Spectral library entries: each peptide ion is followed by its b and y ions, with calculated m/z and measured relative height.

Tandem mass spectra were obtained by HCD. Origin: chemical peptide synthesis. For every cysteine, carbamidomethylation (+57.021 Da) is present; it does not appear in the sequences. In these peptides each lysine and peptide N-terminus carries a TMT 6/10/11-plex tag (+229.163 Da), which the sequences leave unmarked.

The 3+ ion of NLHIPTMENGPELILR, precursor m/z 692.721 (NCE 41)
175.12 (28) y1
288.20 (7) y2
297.68 (29) b3++
344.21 (45) b1
354.22 (6) b4++
370.74 (2) y6++
401.29 (7) y3
402.75 (1) b5++
453.27 (4) b6++
457.30 (99) b2
514.37 (13) y4
583.32 (13) b8++
594.36 (100) b3
643.41 (4) y5
707.44 (16) b4
740.47 (12) y6
797.49 (22) y7
911.53 (21) y8
1040.57 (13) y9
1171.61 (14) y10
1272.66 (10) y11
1369.71 (15) y12

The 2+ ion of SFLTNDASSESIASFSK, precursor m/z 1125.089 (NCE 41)
317.20 (91) b1
376.28 (54) y1
463.31 (58) y2
464.27 (100) b2
577.35 (75) b3
610.38 (37) y3
678.40 (34) b4
697.41 (54) y4
768.45 (41) y5
792.45 (19) b5
881.53 (11) y6
907.47 (79) b6
968.56 (21) y7
978.51 (20) b7
1065.54 (13) b8
1097.60 (5) y8
1152.57 (5) b9
1184.64 (6) y9
1271.67 (11) y10
1342.71 (5) y11
1368.65 (11) b11

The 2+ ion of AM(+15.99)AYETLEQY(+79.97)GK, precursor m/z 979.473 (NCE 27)
301.21 (95) b1
376.28 (68) y1
433.30 (100) y2
448.24 (61) b2
519.28 (60) b3
676.33 (78) y3
682.34 (66) b4
804.39 (52) y4
811.39 (96) b5
912.43 (62) b6
933.43 (49) y5
1025.52 (62) b7
1046.51 (55) y6
1147.56 (76) y7
1154.56 (61) b8
1276.60 (33) y8
1439.67 (36) y9
1510.70 (36) y10
1657.74 (19) y11

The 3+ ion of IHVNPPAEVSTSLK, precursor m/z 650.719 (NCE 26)
290.19 (2) b3++
339.22 (2) y4++
343.25 (3) b1
347.22 (30) b4++
376.28 (27) y1
395.74 (26) b5++
444.27 (2) b6++
479.79 (14) b7++
480.31 (10) b2
489.36 (22) y2
544.31 (64) b8++
576.39 (32) y3
579.38 (13) b3
580.84 (3) y9++
593.84 (33) b9++
629.37 (100) y10++
637.36 (13) b10++
677.44 (26) y4
686.39 (2) y11++
687.88 (2) b11++
693.42 (84) b4
731.40 (2) b12++
764.47 (46) y5
790.48 (2) b5
863.54 (11) y6
958.57 (1) b7
992.58 (5) y7
1063.62 (3) y8
1087.61 (5) b8
1160.67 (6) y9
1186.68 (3) b9
1257.73 (2) y10

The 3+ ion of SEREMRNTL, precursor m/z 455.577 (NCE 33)
132.10 (62) y1
233.15 (38) y2
301.68 (88) b3++
317.20 (38) b1
366.20 (62) b4++
431.72 (38) b5++
446.24 (100) b2
460.24 (100) y7++
503.29 (25) y4
509.77 (38) b6++
634.33 (50) y5
763.38 (50) y6

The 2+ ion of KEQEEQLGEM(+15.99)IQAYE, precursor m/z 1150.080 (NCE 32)
148.06 (4) y1
311.12 (11) y2
510.22 (7) y4
587.43 (9) b1
672.38 (32) b7++
700.89 (21) b8++
716.47 (8) b2
765.41 (97) b9++
838.93 (100) b10++
844.53 (6) b3
895.47 (31) b11++
959.50 (42) b12++
973.57 (12) b4
995.02 (28) b13++
1102.61 (11) b5
1230.67 (26) b6
1343.76 (17) b7
1400.78 (5) b8
1529.82 (9) b9

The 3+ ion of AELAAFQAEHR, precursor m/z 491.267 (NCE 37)
156.59 (3) y2++
175.12 (39) y1
256.63 (2) y4++
301.21 (9) b1
312.18 (44) y2
394.20 (2) y6++
430.25 (58) b2
441.22 (12) y3
512.26 (52) y4
543.33 (68) b3
614.37 (100) b4
640.32 (34) y5
685.41 (69) b5
787.38 (15) y6
832.48 (6) b6
858.42 (6) y7
929.46 (1) y8

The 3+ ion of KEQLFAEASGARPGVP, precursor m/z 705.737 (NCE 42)
116.07 (19) y1
215.14 (9) y2
272.16 (5) y3
294.22 (18) b1++
358.74 (45) b2++
369.21 (4) y4
422.77 (100) b3++
479.31 (47) b4++
552.84 (39) b5++
587.43 (22) b1
588.36 (29) b6++
596.35 (3) y6
652.88 (32) b7++
653.37 (27) y7
688.40 (23) b8++
716.47 (7) b2
731.92 (6) b9++
740.40 (21) y8
760.43 (10) b10++
795.95 (4) b11++
811.44 (29) y9
844.53 (9) b3
922.53 (7) b13++
940.48 (16) y10
957.61 (4) b4
1011.52 (23) y11
1104.68 (4) b5
1158.59 (19) y12
1399.73 (5) y14
1528.78 (4) y15

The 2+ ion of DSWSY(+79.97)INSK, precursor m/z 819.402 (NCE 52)
345.20 (100) b1
376.28 (16) y1
432.23 (55) b2
463.31 (13) y2
577.35 (9) y3
618.31 (18) b3
690.43 (3) y4
705.34 (20) b4